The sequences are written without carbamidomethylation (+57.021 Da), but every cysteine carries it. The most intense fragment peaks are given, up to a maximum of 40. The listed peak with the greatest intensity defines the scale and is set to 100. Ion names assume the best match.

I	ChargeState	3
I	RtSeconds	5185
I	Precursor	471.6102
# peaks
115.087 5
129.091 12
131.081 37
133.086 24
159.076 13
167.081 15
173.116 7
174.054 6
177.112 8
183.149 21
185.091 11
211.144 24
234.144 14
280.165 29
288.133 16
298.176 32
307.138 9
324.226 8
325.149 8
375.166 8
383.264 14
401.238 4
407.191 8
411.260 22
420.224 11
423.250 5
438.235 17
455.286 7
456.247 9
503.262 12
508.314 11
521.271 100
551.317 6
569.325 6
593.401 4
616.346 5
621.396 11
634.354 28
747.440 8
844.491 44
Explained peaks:
234.144 → y2
521.271 → y4
634.354 → y5
747.440 → y6
844.491 → y7
159.076 → b2
456.247 → b5
569.325 → b6
407.191 → y3-17
503.262 → y4-18
616.346 → y5-18
325.149 → b4-18
438.235 → b5-18
551.317 → b6-18
131.081 → a2
167.081 → int. PS-18
183.149 → int. IP-28
185.091 → int. PS
211.144 → int. IP
280.165 → int. PSL-18
288.133 → int. PW(kyn)
298.176 → int. PSL
324.226 → int. LIP
375.166 → int. PW(kyn)S
411.260 → int. PSLI
508.314 → int. PSLIP
621.396 → int. PSLIPL
Best match: SAPSLIPLLPW(kyn)SK 0.80

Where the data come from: This one is from Sordaria macrospora. Recorded for this sample: strain: R19027 (wild type); genotype: wild type; genome: PRJNA391581; material: mycelium; time: 7 days; medium: BMM liquid medium; method: trypsin digestion, pH 8. The protease used was trypsin.